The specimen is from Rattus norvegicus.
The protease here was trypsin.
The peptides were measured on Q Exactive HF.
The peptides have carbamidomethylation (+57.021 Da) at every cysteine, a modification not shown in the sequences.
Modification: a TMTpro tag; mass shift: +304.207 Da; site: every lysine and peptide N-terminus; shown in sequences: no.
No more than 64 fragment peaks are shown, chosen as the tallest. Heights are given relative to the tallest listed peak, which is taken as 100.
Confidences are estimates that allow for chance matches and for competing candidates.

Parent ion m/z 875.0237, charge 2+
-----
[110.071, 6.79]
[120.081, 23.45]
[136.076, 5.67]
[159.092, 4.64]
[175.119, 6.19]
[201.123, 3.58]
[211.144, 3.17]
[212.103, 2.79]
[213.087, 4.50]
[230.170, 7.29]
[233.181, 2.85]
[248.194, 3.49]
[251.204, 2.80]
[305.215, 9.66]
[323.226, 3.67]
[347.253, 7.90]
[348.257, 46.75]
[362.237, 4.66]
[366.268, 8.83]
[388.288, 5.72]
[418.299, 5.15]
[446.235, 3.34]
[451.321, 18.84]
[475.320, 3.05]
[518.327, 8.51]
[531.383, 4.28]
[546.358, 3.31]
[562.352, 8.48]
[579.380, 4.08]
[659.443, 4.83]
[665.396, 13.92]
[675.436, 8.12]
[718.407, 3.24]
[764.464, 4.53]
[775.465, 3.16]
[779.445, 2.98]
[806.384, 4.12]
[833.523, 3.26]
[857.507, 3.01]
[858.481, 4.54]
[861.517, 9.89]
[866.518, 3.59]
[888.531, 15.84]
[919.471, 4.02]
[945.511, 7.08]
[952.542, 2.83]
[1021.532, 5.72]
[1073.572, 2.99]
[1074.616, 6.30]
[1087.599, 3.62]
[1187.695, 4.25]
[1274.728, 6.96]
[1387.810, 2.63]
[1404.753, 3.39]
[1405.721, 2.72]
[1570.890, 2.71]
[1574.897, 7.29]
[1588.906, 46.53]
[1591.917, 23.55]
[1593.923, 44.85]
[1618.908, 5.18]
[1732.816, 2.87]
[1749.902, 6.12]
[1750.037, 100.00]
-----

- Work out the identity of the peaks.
  175.119 y1 | 888.531 y8 | 1074.616 y9 | 1187.695 y10 | 1274.728 y11 | 1387.810 y12 | 362.237 b1 | 475.320 b2 | 562.352 b3 | 675.436 b4 | 861.517 b5 | 833.523 a5 | 866.518 precursor-NH3 2+ | 120.081 Imm-F | 159.092 Imm-W | 305.215 intact tag

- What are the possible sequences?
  {"GLSLWPIVFISGR": "high, 99%"}

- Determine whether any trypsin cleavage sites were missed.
  No missed sites.

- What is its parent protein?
  Translocating chain-associated membrane protein (Tram1l1, A6HVJ9), residues 248 to 260.

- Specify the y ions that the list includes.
  y1, y8, y9, y10, y11 and y12.

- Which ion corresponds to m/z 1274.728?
  It is y11 at m/z 1274.728: the last 11 residues (SLWPIVFISGR), charge 1+.